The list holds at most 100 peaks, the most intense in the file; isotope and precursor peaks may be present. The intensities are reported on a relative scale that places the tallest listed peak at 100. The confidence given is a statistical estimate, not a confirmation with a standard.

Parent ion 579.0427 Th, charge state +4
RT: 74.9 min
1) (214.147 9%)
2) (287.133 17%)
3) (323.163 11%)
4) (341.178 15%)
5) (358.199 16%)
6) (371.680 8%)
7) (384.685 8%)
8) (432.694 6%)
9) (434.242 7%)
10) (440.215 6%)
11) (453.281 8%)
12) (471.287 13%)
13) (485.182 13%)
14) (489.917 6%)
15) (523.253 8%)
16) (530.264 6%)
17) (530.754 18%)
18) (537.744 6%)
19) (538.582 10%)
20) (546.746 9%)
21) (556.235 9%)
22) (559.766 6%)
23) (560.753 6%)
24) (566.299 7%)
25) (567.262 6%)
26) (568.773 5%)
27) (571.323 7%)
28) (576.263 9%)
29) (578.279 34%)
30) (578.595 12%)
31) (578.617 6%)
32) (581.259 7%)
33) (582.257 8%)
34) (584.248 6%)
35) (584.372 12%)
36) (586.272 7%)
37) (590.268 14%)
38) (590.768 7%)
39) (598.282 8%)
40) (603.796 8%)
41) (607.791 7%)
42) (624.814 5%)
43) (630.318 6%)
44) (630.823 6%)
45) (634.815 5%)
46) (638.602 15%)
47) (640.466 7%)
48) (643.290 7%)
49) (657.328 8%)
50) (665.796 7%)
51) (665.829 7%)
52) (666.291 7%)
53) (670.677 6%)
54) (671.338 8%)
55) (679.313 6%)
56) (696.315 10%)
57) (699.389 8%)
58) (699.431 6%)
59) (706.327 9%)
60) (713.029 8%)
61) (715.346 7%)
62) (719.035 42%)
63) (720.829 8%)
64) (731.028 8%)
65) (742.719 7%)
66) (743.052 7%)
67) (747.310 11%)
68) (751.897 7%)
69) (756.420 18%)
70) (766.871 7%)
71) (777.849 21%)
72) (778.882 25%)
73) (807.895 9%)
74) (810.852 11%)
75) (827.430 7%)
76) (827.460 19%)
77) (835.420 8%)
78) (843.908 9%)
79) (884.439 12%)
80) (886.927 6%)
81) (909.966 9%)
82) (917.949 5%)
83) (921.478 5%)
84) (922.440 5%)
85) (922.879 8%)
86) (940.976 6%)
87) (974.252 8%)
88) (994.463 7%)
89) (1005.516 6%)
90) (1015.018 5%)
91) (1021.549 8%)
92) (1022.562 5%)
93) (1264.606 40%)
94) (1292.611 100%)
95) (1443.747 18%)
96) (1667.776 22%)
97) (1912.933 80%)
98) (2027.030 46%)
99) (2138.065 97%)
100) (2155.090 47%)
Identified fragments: no ion series assigned
Peptide call: not identified

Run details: For digestion, trypsin was used.